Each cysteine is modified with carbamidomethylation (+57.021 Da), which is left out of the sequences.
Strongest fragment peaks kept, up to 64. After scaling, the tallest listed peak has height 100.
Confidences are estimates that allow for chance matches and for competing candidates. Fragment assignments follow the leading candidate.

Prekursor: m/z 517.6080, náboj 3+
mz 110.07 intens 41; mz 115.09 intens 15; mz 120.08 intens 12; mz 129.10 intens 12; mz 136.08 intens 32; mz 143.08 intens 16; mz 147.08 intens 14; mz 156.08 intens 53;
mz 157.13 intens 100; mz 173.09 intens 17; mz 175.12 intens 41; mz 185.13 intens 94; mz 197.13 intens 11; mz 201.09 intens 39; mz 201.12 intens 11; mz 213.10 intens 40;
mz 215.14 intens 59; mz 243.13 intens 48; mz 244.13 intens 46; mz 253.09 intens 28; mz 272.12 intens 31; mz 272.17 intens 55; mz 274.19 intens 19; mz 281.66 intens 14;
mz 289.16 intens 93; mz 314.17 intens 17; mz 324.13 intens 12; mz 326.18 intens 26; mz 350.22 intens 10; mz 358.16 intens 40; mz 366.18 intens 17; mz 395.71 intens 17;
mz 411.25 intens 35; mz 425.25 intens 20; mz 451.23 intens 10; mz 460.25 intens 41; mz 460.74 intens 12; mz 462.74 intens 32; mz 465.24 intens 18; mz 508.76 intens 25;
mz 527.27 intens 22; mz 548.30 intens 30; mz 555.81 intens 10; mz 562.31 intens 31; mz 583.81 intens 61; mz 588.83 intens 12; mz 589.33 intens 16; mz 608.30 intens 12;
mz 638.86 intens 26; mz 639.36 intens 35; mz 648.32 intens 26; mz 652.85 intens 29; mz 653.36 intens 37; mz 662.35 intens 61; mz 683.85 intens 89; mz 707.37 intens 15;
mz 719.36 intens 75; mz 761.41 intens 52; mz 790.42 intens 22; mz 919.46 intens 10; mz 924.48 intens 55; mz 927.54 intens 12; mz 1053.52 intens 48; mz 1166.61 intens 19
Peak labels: y1 +R at 175.12, y2 +V at 274.19, y3 +H at 411.25, y4 +H at 548.30, y5 +N at 662.35, y6 +V at 761.41, y7 +Y at 924.48, y7^2 at 462.74, y8 +E at 1053.52, y8^2 at 527.27, y9 +L at 1166.61, y9^2 at 583.81, y10^2 +E at 648.32, y11^2 +A at 683.85, y12^2 +A at 719.36, b2 +IA at 185.13, a2 at 157.13, AA-CO internal at 115.09, AA internal at 143.08, AE-CO internal at 173.09, AE internal at 201.09, EL-CO internal at 215.14, EL internal at 243.13, AAE internal at 272.12, AEL internal at 314.17, immonium H at 110.07, immonium Y at 136.08
Candidate sequences:
- IAAELEYVNHHVR | near certain
Elemental formula: C69H107N21O20
Calculated monoisotopic mass: 1549.8001 Da
Precursor error: +1.3 ppm
Share of listed intensity explained: 57%
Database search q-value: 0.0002
Residues whose order the peaks leave open: none

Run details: Conditions of this sample: material: salivary glands (mature females); extract: soluble protein, trypsin digest. The protein sample was treated with trypsin for digestion. The instrument was Q Exactive Plus.